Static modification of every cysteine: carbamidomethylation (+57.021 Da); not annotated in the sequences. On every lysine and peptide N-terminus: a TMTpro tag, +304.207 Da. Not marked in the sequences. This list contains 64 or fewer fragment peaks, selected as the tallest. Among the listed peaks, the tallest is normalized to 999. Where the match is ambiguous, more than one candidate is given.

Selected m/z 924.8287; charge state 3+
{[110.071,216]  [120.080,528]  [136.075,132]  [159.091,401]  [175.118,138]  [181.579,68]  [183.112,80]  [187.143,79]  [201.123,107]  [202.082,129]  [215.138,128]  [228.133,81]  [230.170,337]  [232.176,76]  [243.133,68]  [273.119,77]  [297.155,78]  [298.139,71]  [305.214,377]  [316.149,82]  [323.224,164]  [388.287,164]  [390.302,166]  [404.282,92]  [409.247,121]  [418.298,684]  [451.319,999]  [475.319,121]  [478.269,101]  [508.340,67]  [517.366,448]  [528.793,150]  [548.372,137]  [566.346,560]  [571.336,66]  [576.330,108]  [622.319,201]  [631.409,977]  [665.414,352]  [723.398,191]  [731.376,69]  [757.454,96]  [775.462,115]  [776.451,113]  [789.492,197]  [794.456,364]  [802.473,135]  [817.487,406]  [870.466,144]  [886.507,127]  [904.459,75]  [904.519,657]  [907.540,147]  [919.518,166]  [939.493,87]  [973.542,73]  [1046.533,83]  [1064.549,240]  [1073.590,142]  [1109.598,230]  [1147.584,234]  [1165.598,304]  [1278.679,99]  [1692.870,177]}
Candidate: LVNWSCTLNSAISDIEVDK, 99%
Modified residues: only the fixed ones
Calculated mass: 2771.4661 Da
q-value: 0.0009
Species: Mus musculus
Identified fragments: 451.319 y1; 566.346 y2; 665.414 y3; 794.456 y4; 907.540 y5; 1109.598 y7; 418.298 b1; 517.366 b2; 631.409 b3; 817.487 b4; 904.519 b5; 1064.549 b6; 1165.598 b7; 1278.679 b8; 776.451 y4-H2O; 886.507 b5-H2O; 1046.533 b6-H2O; 1147.584 b7-H2O; 390.302 a1; 789.492 a4; 183.112 int. IS-H2O; 187.143 int. TL-CO; 201.123 int. IS; 202.082 int. NS; 215.138 int. TL; 228.133 int. LN; 243.133 int. IE; 273.119 int. NSA; 298.139 int. ISD-H2O; 316.149 int. ISD; 159.091 W immonium; 305.214 whole tag

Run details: The sample is from Mus musculus. Conditions of this sample: material: chondrocytes; extract: total protein (unenriched); fraction: 12. The proteins underwent trypsin digestion. Data acquired on Orbitrap Fusion Lumos.